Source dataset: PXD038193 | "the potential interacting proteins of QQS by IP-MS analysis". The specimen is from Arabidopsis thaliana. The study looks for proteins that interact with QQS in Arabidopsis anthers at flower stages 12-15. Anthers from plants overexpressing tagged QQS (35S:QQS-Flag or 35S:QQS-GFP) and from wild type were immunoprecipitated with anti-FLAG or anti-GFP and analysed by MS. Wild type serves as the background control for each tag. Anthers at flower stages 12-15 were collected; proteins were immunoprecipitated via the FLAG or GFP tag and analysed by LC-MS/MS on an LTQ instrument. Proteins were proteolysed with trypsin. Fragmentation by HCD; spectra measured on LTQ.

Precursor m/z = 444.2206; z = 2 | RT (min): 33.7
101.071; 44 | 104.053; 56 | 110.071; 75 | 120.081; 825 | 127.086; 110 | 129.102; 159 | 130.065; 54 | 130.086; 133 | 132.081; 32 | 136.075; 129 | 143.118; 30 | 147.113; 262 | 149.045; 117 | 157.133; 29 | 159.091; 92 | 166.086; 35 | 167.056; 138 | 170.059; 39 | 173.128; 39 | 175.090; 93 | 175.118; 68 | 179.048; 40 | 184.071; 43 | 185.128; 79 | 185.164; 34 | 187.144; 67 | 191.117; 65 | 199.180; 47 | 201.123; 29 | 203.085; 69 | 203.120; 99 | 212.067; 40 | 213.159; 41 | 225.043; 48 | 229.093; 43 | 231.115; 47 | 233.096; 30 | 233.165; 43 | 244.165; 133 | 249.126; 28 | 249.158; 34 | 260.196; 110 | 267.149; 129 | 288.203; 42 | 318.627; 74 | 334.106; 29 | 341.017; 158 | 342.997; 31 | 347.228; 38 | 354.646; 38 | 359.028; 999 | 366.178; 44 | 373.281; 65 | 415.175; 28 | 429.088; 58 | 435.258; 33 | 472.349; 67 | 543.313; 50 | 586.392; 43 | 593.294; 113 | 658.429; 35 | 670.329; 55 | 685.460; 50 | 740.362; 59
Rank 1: FFMDSIK (prob. 98%)
Calculated mass: 886.4259 Da
Mass error: +0.9 ppm
Backbone bonds with an ion: 5 of 6
Measured neutral mass: 886.427 Da
Order taken from the database: M3-D4
Peak assignments:
y1+ +K	147.11
y2+ +I	260.20
y3+ +S	347.23
y5+ +MD	593.29
y6+ +F	740.36
y1-H2O+	129.10
y1-NH3+	130.09
a2+	267.15
MDS internal	334.11
imm(M)	104.05
imm(F)	120.08